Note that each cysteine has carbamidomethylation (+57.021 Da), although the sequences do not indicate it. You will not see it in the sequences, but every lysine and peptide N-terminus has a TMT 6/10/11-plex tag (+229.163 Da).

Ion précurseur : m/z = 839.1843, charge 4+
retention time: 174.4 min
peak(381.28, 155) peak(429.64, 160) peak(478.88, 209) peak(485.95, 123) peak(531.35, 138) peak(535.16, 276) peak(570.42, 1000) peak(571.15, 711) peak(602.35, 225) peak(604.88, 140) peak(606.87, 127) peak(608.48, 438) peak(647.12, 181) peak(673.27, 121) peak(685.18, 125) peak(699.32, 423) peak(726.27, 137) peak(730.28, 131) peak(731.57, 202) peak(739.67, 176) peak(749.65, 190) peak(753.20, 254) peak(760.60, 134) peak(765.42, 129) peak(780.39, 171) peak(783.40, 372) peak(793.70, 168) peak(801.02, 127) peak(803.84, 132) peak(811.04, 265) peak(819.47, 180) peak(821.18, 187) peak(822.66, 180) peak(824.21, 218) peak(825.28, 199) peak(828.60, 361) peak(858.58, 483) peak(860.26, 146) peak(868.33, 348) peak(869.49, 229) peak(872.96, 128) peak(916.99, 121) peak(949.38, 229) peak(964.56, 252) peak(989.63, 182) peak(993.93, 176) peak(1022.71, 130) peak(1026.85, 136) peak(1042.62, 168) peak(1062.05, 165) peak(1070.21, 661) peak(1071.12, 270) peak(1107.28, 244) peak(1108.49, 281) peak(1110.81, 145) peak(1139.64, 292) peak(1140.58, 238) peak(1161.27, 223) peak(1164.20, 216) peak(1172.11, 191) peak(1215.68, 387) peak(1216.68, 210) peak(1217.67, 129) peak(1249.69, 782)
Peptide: FPQQQPLFPFQFPYGYPPFVGPQQNR
Confidence: very likely
Close rivals: nothing close
Precursor mass error: +1.7 ppm
Backbone bonds with an ion: 6 of 25
Source protein: Polyadenylate-binding protein (PAPYR_3454, A0ABQ8UML7)
Residues: 935-960
Protein's organism: Paratrimastix pyriformis
Measured neutral mass: 3352.708 Da
Order not shown by the fragments: F1-Q3, P6-F8, P9-Y16, P18-V20, G21-R26
Ions assigned:
| m/z | ion |
|---|---|
| 570.42 | y10++ |
| 602.35 | b3 |
| 608.48 | b8++ |
| 699.32 | y6 |
| 780.39 | y7-H2O |
| 858.58 | b5 |
| 1042.62 | y9 |
| 1070.21 | y18++ |
| 1139.64 | y10 |
| 1140.58 | y10 isotope |
| 1215.68 | b8 |
| 1216.68 | b8 isotope |

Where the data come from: The origin of the sample is Paratrimastix pyriformis. Sample details: material: cells; tmt channels: differential centrifugation subcellular fractions (LOPIT). Cleavage enzyme: trypsin. Recorded with CID fragmentation (instrument: Orbitrap Fusion). The fragment scans are low resolution (about ±0.5 m/z).